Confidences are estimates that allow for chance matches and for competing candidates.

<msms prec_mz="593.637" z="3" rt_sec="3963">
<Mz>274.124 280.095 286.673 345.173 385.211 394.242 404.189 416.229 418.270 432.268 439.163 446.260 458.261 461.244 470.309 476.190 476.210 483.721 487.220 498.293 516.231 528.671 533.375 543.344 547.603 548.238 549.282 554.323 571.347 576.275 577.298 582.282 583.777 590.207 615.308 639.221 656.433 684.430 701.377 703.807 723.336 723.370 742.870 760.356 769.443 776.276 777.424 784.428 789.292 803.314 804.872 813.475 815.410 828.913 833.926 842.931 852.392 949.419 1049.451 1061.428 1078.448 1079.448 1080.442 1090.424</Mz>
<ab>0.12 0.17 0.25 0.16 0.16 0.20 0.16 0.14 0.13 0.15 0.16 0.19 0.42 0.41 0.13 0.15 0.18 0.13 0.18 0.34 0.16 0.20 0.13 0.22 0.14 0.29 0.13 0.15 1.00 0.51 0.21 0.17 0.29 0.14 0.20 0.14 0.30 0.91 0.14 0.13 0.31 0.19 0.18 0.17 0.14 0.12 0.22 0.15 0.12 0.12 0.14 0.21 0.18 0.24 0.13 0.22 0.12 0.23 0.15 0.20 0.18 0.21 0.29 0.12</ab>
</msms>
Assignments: 345.173 b(3), 458.261 b(4), 461.244 y(3), 483.721 y(7)(2+), 548.238 y(8)(2+), 554.323 b(5)-NH3, 571.347 b(5), 576.275 y(4), 656.433 a(6), 684.430 b(6), 723.336 y(5), 813.475 b(7), 852.392 y(6), 949.419 y(7)-NH3, 1078.448 y(8)-NH3, 1079.448 y(8)-NH3+i
Suggested sequence: TKDILIENEFDWQK (near certain, 99%)
Theoretical neutral mass: 1777.8887 Da
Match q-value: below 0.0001
Species: Flavobacterium johnsoniae
Measured neutral mass: 1777.889 Da

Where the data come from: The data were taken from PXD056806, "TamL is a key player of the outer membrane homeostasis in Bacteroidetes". Taxon: Flavobacterium johnsoniae. Experimental condition: medium: CYE medium. The sample was digested using trypsin. The instrument in this experiment was timsTOF Pro.